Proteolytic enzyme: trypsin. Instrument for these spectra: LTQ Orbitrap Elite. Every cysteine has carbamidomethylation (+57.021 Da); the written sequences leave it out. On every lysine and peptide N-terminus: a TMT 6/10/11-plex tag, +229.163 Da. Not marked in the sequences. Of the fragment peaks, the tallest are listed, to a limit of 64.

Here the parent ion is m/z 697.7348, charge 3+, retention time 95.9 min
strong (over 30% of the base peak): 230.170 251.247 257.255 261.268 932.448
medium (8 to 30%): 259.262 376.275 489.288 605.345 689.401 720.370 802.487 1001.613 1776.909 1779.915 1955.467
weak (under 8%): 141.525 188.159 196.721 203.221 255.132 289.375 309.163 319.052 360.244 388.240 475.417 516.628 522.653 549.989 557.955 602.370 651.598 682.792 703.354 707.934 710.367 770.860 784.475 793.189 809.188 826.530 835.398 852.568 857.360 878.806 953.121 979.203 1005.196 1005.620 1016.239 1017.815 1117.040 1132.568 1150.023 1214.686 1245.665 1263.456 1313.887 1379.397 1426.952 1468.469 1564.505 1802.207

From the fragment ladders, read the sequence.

The precursor appears at m/z 697.7348 with charge 3+; its neutral mass is 2090.183 Da.

With water plus a proton (19.018) as the starting point, the y ladder from the C-terminus reads:
y1 376.275: +357.257 = K(+229.16)
y3 605.345: +229.070 = maybe D + N; order not shown
y4 720.370: +115.025 = D
y5 835.398: +115.028 = D
y6 932.448: +97.050 = P
How far from the last y ion to MH+? 1158.74 = an unassigned stretch

For the b series, read from the N-terminus and start from a proton (1.007):
b2 388.240: +387.233 = maybe A + S, or G + T, after taking off the terminal +229.16; order not shown
b3 489.288: +101.048 = T
b4 602.370: +113.082 = L/I
b5 689.401: +87.031 = S
b6 802.487: +113.086 = L/I

Between the cleavages of b 802.487 and y 932.448, by the precursor mass: 357.26 = K(+229.16)

Combined: [387.233 Da]TLSLKPDD[229.070 Da]K. These steps give only the mass of each gap. Any L could be I.

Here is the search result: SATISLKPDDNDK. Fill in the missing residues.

- (tmt)-SA: calculated 387.232, observed 387.233
- ND: calculated 229.070, observed 229.070
Total: 2090.183 Da calculated, 2090.183 Da from the precursor.

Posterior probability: 99%
Peak identities: 932.45 y6, 230.17 intact tag, 376.28 y1, 720.37 y4, 689.40 b5, 605.35 y3, 489.29 b3, 802.49 b6, 835.40 y5, 784.48 b6-H2O, 360.24 a2, 602.37 b4, 388.24 b2